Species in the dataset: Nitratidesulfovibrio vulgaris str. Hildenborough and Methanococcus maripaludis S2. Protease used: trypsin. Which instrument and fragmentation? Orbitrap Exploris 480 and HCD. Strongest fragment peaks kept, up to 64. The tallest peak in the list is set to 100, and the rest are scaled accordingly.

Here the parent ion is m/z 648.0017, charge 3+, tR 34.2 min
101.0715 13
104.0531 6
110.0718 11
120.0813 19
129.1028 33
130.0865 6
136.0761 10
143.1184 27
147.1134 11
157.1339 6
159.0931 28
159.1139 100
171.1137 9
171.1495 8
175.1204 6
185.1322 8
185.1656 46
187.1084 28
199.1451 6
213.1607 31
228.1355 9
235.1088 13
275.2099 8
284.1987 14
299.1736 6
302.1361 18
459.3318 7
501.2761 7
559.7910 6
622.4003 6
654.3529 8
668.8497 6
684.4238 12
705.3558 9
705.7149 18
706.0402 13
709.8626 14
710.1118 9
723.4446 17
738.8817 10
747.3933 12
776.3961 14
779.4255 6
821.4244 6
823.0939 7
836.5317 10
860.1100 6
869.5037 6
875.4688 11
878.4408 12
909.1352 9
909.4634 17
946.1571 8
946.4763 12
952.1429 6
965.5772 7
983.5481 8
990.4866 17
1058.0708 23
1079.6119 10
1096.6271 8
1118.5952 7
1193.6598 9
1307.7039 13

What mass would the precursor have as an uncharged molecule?
A neutral mass of 1940.983 Da follows from (m/z − 1.00728) × 3.

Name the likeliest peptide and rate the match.
SVDFWNNNEITYALKK, 0.99

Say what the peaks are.
y1 = 147.1134 | y2 = 275.2099 | y4 = 459.3318 | y5 = 622.4003 | y6 = 723.4446 | y7 = 836.5317 | y8 = 965.5772 | y9 = 1079.6119 | y10 = 1193.6598 | y11 = 1307.7039 | y11²⁺ = 654.3529 | y12²⁺ = 747.3933 | y14²⁺ = 878.4408 | b2 = 187.1084 | b3 = 302.1361 | y1-H2O = 129.1028 | y1-NH3 = 130.0865 | y12-NH3²⁺ = 738.8817 | a2 = 159.1139 | int YA = 235.1088 | immonium F = 120.0813 | immonium Y = 136.0761 | immonium W = 159.0931
Probably mixed in: VLAVQMQDVHPPKEVIDAFKDVASAREDK, 5+, precursor 647.94. Ions: b2 = 213.1607 | b3 = 284.1987 | y6 = 705.3558 | y7 = 776.3961 | y8 = 875.4688 | y9 = 990.4866